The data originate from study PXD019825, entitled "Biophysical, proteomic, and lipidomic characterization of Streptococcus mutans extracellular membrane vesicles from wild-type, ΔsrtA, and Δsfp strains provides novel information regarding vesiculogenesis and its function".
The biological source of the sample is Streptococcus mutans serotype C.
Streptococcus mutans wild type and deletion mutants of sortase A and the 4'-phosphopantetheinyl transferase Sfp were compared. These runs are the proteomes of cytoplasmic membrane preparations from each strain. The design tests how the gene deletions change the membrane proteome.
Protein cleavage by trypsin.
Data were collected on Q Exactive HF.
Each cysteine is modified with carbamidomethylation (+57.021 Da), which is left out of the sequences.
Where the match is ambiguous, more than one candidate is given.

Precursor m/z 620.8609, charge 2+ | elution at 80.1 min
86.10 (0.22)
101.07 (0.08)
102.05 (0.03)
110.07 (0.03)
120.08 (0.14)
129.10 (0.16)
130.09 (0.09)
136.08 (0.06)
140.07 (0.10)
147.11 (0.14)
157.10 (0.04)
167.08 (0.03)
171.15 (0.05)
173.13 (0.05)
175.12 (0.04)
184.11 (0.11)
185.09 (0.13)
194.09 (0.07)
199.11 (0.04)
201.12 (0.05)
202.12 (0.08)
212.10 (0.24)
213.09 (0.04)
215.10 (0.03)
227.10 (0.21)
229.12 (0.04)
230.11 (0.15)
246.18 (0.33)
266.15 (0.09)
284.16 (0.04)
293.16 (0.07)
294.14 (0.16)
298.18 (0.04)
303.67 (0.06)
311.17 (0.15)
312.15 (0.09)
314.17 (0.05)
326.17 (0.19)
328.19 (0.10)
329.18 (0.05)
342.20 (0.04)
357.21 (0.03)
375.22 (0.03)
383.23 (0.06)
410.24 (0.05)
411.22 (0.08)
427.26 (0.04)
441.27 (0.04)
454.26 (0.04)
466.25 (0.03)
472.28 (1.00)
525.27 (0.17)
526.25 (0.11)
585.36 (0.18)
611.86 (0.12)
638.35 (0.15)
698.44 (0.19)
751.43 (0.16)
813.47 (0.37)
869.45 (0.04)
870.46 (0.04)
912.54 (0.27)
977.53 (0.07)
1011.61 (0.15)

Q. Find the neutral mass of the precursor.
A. The value is 1239.707 Da, the product of (m/z − 1.00728) and 2.

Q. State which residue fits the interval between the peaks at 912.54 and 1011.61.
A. The gap amounts to 99.07; the matching residue is valine (V) at residue mass 99.07.

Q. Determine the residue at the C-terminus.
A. The residue is lysine (K).

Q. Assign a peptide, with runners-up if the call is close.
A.
1. QTVVDLLPEVK (prob. 99%)

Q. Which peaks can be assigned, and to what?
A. 86.10 is imm(L/I) | 101.07 is a1 | 102.05 is imm(E) | 129.10 is y1-18 | 130.09 is y1-17 | 147.11 is y1 | 173.13 is internal-TV-28 | 199.11 is internal-PE-28 | 201.12 is internal-TV | 202.12 is a2 | 212.10 is b2-18 | 213.09 is b2-17 | 215.10 is internal-VD | 227.10 is internal-PE | 229.12 is internal-DL | 230.11 is b2 | 246.18 is y2 | 311.17 is b3-18 | 312.15 is b3-17 | 314.17 is internal-VVD | 326.17 is internal-PEV | 328.19 is internal-VDL | 329.18 is b3 | 342.20 is internal-DLL | 357.21 is y3-18 | 375.22 is y3 | 410.24 is b4-18 | 411.22 is b4-17 | 427.26 is internal-VVDL | 441.27 is internal-VDLL | 454.26 is y4-18 | 472.28 is y4 | 525.27 is b5-18 | 526.25 is b5-17 | 585.36 is y5 | 611.86 is prec-18^2 | 638.35 is b6-18 | 698.44 is y6 | 751.43 is b7-18 | 813.47 is y7 | 912.54 is y8 | 977.53 is b9-18 | 1011.61 is y9

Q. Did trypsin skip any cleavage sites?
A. The peptide contains none.